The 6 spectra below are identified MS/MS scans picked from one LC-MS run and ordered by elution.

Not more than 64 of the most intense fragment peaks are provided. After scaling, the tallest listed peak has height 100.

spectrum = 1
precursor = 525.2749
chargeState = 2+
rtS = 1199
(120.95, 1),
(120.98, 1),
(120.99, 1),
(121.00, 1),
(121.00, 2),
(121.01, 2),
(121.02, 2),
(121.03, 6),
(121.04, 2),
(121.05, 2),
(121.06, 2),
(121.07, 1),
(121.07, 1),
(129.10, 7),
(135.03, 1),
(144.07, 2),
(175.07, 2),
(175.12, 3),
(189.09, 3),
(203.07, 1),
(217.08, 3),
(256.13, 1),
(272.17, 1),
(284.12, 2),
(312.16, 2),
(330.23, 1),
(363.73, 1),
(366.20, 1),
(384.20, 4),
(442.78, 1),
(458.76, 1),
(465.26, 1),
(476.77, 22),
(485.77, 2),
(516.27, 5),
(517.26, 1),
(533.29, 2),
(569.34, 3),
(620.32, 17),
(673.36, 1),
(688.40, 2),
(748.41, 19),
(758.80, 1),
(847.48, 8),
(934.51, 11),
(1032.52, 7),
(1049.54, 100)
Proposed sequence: DSVKSQMVR
Reliability: confident
Calculated monoisotopic mass: 1048.5335 Da
Mass error: +1.6 ppm
Explained intensity: 65%
Cleavages seen: 6 of 8
Fragment assignments:
1049.54: p+
748.41: y6+
620.32: y5+
934.51: y8+
847.48: y7+
516.27: p-H2O++
175.12: y1+
533.29: y4+
175.07: a2+
284.12: b3-H2O+
366.20: y6-NH3++
203.07: b2+
517.26: b5+
458.76: y8-H2O++

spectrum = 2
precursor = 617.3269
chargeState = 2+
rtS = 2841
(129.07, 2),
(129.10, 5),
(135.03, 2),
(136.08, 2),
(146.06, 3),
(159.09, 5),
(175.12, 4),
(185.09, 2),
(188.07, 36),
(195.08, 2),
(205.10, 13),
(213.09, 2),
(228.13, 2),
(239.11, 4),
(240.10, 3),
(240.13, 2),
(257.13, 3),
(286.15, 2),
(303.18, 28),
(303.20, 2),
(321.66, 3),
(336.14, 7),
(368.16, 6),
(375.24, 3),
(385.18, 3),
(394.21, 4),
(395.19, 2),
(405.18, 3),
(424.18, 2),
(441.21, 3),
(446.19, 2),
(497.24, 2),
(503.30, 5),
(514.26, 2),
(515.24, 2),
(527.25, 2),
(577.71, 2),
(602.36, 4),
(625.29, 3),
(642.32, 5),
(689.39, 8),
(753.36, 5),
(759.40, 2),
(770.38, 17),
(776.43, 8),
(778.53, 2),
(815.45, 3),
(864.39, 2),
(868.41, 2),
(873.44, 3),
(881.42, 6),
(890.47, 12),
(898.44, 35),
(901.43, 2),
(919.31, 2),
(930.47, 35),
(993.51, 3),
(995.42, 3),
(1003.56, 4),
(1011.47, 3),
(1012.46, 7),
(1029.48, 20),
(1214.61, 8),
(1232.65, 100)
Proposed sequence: ETLNSSVQSIR
Reliability: probable
Calculated monoisotopic mass: 1232.6361 Da
Mass error: +2.6 ppm
Explained intensity: 12%
Cleavages seen: 8 of 10
Fragment assignments:
890.47: y8+
776.43: y7+
689.39: y6+
503.30: y4+
1003.56: y9+
602.36: y5+
175.12: y1+
375.24: y3+
873.44: y8-NH3+
213.09: b2-H2O+
527.25: b5-H2O+
759.40: y7-NH3+
Probably mixed in: KEQQQQQMW, charge 2, m/z 617.29; its peaks: y1+ 205.10, y2+ 336.14, b4+ 514.26, b5+ 642.32, b6+ 770.38, b7+ 898.44, b8+ 1029.48

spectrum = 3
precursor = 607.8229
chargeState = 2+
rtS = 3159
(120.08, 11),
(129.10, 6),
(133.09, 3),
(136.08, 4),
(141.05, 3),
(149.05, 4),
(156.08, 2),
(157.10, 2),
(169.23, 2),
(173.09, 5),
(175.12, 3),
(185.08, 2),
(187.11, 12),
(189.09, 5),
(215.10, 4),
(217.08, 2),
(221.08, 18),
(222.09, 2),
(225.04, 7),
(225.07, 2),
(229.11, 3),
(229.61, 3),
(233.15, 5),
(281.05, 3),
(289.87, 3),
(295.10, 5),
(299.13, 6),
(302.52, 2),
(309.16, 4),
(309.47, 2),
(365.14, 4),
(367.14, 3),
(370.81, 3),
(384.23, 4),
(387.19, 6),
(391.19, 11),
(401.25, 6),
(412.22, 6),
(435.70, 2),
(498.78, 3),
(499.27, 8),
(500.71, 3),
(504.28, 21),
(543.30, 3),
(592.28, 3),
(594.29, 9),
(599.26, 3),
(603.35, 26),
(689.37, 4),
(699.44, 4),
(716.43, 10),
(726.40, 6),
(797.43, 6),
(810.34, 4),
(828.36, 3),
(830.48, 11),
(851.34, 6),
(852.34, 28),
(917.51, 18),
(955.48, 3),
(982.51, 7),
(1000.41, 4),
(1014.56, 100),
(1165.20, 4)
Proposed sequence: EAPSNLVISER
Reliability: confident
Calculated monoisotopic mass: 1213.6303 Da
Mass error: +0.8 ppm
Explained intensity: 52%
Cleavages seen: 9 of 10
Fragment assignments:
1014.56: y9+
603.35: y5+
504.28: y4+
917.51: y8+
830.48: y7+
391.19: y3+
716.43: y6+
594.29: b6-H2O+
499.27: y9-NH3++
299.13: internal-PSN
412.22: internal-PSNL
189.09: internal-SE-CO
173.09: a2+
543.30: y10++
175.12: y1+
498.78: y9-H2O++
217.08: internal-SE

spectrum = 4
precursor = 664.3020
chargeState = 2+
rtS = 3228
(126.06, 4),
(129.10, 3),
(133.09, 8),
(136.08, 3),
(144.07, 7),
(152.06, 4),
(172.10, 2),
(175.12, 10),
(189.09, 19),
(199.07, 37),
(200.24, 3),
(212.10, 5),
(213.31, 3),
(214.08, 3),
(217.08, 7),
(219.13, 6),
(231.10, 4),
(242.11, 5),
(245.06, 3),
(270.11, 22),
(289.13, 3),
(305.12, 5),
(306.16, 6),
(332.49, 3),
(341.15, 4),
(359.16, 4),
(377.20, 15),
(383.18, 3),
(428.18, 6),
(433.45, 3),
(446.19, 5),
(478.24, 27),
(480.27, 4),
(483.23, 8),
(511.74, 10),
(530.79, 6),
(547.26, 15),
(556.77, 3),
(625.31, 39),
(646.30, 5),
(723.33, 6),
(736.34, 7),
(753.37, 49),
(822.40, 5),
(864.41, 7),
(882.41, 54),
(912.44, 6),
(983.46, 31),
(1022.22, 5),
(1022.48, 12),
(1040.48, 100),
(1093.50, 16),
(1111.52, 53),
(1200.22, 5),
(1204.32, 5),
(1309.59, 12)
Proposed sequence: DTAGTEQFTAMR
Reliability: confident
Calculated monoisotopic mass: 1326.5874 Da
Mass error: +1.5 ppm
Explained intensity: 81%
Cleavages seen: 10 of 11
Fragment assignments:
1040.48: y9+
882.41: y7+
1111.52: y10+
753.37: y6+
625.31: y5+
199.07: b2-H2O+
983.46: y8+
478.24: y4+
270.11: b3-H2O+
189.09: a2+
1093.50: y10-H2O+
377.20: y3+
547.26: y10-H2O++
1022.48: y9-H2O+
175.12: y1+
511.74: y9-H2O++
483.23: y8-H2O++
217.08: b2+
736.34: y6-NH3+
864.41: y7-H2O+
306.16: y2+
428.18: b5-H2O+
446.19: b5+
341.15: internal-TEQ-H2O
231.10: internal-TE
359.16: internal-TEQ
289.13: y2-NH3+

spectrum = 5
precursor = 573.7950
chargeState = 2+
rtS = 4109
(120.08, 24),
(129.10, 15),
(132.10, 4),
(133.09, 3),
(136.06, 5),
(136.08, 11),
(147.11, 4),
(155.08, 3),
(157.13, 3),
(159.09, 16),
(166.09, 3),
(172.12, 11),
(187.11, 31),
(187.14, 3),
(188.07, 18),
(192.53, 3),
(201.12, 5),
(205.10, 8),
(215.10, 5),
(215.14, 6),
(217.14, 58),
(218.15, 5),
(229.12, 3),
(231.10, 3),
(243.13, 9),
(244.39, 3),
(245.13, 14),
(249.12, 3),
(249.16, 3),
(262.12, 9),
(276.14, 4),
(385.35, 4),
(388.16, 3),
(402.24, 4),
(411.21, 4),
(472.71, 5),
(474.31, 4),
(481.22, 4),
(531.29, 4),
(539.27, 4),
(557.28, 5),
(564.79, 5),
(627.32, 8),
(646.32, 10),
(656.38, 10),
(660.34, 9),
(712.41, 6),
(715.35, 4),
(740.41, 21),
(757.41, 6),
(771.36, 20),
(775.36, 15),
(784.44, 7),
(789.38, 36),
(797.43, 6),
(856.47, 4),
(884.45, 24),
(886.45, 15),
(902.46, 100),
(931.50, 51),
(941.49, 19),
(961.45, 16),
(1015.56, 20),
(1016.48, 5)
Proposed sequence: MLLERNEEL
Reliability: confident
Calculated monoisotopic mass: 1145.5751 Da
Mass error: +0.3 ppm
Explained intensity: 39%
Cleavages seen: 5 of 8
Fragment assignments:
902.46: y7+
217.14: a2+
789.38: y6+
884.45: y7-H2O+
771.36: y6-H2O+
886.45: b7+
245.13: b2+
243.13: y2-H2O+
660.34: y5+
564.79: p-H2O++
132.10: y1+

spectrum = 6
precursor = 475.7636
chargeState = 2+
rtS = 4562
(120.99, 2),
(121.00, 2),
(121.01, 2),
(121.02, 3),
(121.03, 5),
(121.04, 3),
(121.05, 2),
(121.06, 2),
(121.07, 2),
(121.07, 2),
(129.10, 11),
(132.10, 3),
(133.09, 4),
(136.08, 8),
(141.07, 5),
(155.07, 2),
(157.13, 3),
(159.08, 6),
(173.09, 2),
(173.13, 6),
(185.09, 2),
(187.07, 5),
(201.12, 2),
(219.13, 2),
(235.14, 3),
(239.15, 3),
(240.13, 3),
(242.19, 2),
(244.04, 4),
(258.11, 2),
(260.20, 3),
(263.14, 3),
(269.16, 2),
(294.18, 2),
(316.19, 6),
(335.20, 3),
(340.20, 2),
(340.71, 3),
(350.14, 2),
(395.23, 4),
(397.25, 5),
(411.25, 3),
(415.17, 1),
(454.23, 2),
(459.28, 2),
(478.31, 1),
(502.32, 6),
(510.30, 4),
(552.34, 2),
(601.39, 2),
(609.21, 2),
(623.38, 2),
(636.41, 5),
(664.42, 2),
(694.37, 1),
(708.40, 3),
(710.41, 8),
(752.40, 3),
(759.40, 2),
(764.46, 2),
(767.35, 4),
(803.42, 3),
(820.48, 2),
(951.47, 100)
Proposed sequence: GEYVLEKL
Reliability: probable
Calculated monoisotopic mass: 949.5120 Da
Mass error: +0.6 ppm
Explained intensity: 13%
Cleavages seen: 5 of 7
Fragment assignments:
136.08: immonium Y
502.32: y4+
159.08: a2+
187.07: b2+
260.20: y2+
132.10: y1+
242.19: y2-H2O+
350.14: b3+
764.46: y6+
601.39: y5+

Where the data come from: The biological source of the sample is Homo sapiens. Recorded for this sample: material: primary tumor tissue (colon); clinical group: colorectal adenocarcinoma; extract: HLA class I peptides (W6/32 immunoprecipitation). Note that the peptides were measured with no protease digestion. Acquired on Orbitrap Ascend.